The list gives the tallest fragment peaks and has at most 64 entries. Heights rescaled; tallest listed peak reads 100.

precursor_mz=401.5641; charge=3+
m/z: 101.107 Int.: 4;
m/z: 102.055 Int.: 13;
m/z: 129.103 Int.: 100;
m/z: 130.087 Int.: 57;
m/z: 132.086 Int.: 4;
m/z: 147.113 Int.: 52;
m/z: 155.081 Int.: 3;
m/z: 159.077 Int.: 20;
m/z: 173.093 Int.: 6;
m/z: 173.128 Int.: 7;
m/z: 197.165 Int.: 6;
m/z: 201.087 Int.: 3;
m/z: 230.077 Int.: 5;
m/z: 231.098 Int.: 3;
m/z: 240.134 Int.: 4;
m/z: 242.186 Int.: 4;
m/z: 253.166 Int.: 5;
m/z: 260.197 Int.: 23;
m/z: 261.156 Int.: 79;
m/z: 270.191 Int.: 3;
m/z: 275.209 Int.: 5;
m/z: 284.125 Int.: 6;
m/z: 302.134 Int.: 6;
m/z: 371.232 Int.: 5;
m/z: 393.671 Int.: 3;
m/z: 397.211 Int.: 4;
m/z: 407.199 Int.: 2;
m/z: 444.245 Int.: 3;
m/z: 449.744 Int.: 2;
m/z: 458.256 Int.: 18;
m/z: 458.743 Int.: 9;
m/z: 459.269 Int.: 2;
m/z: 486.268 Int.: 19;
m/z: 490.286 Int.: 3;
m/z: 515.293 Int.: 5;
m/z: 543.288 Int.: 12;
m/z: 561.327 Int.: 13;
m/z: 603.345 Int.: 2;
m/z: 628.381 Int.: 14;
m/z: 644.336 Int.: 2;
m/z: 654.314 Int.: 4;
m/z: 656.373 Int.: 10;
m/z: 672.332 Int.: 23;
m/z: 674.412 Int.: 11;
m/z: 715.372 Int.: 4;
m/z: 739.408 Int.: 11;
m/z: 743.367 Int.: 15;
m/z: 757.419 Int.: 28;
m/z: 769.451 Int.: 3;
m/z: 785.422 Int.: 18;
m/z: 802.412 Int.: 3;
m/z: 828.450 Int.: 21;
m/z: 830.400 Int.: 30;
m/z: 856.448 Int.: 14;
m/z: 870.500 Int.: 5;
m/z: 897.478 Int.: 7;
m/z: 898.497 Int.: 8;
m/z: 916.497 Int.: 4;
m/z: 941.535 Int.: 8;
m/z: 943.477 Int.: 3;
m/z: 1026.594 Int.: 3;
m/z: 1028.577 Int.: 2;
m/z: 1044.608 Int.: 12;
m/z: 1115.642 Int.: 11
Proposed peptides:
  SAEKREEILK (98%)
Modifications: none
Explained intensity: 44%
Bond coverage: 5 of 9
Residues whose order the peaks leave open: E3-E7
Peak identities: 129.103: y1-H2O | 130.087: y1-NH3 | 147.113: y1 | 830.400: b7 | 260.197: y2 | 159.077: b2 | 102.055: imm(E) | 543.288: int(EKRE) | 1044.608: y8 | 1115.642: y9 | 101.107: imm(K) | 242.186: y2-H2O | 769.451: y6-H2O | 943.477: b8 | 1026.594: y8-H2O | 802.412: a7

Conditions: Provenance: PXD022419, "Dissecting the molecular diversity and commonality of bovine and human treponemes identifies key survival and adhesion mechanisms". The sample: material: cell pellet. Enzyme used for proteolysis: trypsin. Instrument used: Q Exactive.